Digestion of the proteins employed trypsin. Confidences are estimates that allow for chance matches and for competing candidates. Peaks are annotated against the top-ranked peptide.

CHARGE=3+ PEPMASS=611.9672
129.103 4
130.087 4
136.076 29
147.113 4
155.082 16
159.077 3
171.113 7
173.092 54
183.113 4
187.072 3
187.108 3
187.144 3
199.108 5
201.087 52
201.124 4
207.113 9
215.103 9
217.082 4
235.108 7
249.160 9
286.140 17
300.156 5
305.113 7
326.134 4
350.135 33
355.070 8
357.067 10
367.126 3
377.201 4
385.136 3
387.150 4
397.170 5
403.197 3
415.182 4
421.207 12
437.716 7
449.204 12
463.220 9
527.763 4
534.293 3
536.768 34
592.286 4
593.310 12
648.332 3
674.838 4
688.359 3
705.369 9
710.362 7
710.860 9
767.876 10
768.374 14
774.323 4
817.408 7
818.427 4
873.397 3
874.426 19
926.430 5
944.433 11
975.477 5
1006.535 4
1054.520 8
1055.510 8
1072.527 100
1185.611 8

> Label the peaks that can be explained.
- 147.11: y1
- 377.20: y3
- 648.33: y5
- 874.43: y7
- 437.72: y7^2
- 975.48: y8
- 1072.53: y9
- 536.77: y9^2
- 1185.61: y10
- 593.31: y10^2
- 674.84: y11^2
- 710.36: y12^2
- 767.88: y13^2
- 817.41: y14^2
- 201.09: b2
- 300.16: b3
- 415.18: b4
- 129.10: y1-18
- 130.09: y1-17
- 1054.52: y9-18
- 1055.51: y9-17
- 527.76: y9-18^2
- 397.17: b4-18
- 173.09: a2
- 159.08: internal DA-28
- 171.11: internal PT-28
- 187.07: internal DA
- 187.11: internal VD-28
- 199.11: internal PT
- 207.11: internal AY-28
- 215.10: internal VD
- 217.08: internal DT
- 235.11: internal AY
- 286.14: internal VDA
- 350.14: internal DAY
- 449.20: internal VDAY
- 463.22: internal DAYI
- 136.08: immonium Y
- 710.86: y12^2+i
- 768.37: y13^2+i

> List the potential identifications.
AEVDAYIPTPERDTEK
How sure: 99%

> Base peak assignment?
It is y9 at m/z 1072.527: the last 9 residues (PTPERDTEK), charge 1+.

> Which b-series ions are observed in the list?
b2, b3 and b4.

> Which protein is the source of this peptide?
Elongation factor Tu (tuf, P56003, Helicobacter pylori), residues 199 to 214.